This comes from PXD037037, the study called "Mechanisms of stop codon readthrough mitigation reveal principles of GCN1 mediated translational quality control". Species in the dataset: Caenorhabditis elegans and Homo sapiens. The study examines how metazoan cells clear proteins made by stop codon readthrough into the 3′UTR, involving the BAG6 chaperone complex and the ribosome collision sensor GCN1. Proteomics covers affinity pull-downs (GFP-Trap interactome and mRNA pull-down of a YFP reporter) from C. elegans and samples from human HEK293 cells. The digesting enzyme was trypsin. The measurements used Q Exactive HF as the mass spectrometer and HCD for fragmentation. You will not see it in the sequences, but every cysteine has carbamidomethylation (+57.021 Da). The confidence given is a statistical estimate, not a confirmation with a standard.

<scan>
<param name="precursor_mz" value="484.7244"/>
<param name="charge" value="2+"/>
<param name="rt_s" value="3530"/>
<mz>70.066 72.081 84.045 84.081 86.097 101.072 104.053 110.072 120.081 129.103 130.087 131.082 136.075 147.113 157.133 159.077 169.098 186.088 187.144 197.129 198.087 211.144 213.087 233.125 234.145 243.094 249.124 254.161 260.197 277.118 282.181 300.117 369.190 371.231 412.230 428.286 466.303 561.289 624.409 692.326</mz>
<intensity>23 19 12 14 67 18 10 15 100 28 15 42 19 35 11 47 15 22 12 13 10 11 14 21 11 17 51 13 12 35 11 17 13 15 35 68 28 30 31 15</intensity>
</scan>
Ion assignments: 147.113 = y1; 234.145 = y2; 561.289 = y5; 692.326 = y6; 277.118 = b2; 129.103 = y1-H2O; 130.087 = y1-NH3; 249.124 = a2; 70.066 = P immonium; 84.045 = E-H2O immonium; 84.081 = K-NH3 immonium; 104.053 = M immonium; 120.081 = F immonium
Potential peptides:
  FEMPTESK (confidence 95%)
PTMs: none
Elemental formula: C42H65N9O15S
Share of listed intensity explained: 38%
Bond coverage: 4 of 7
Neutral mass: 967.434 Da
Residues whose order the peaks leave open: F1-E2, P4-E6